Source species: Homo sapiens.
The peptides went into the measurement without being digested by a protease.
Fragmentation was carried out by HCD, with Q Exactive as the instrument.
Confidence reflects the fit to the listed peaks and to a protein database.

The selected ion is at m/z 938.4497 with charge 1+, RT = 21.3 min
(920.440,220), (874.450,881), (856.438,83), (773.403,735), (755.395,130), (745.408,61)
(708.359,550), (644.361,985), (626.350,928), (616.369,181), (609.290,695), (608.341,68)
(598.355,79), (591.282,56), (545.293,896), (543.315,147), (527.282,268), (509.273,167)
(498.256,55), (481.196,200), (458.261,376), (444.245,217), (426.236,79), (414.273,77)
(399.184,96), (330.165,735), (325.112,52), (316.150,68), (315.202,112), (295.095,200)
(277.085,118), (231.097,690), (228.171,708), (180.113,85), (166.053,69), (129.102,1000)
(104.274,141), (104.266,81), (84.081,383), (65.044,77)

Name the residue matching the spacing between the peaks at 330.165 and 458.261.
Delta = 128.096; match: lysine (K) (residue mass 128.095).

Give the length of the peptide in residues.
8 residues in total.

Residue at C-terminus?
M, methionine.

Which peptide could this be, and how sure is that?
TEVKSVEM(ox), 99%

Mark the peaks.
[(84.081, "imm. K-NH3"), (166.053, "y(1)"), (228.171, "internal-VK"), (231.097, "b(2)"), (277.085, "y(2)-H2O"), (295.095, "y(2)"), (315.202, "internal-VKS"), (316.150, "internal-SVE"), (330.165, "b(3)"), (414.273, "internal-VKSV"), (444.245, "internal-EVKS"), (458.261, "b(4)"), (481.196, "y(4)"), (527.282, "b(5)-H2O"), (545.293, "b(5)"), (591.282, "y(5)-H2O"), (609.290, "y(5)"), (616.369, "a(6)"), (626.350, "b(6)-H2O"), (644.361, "b(6)"), (708.359, "y(6)"), (745.408, "a(7)"), (755.395, "b(7)-H2O"), (773.403, "b(7)"), (874.450, "prec-CH4SO"), (920.440, "prec-H2O")]

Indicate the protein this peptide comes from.
Elongation factor 1-alpha 1 (EEF1A1, P68104), residues 287 to 294 (not unique: other genes encoding it, 2).

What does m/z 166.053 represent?
The signal at m/z 166.053 corresponds to y(1), namely the last residue (M), charge 1+.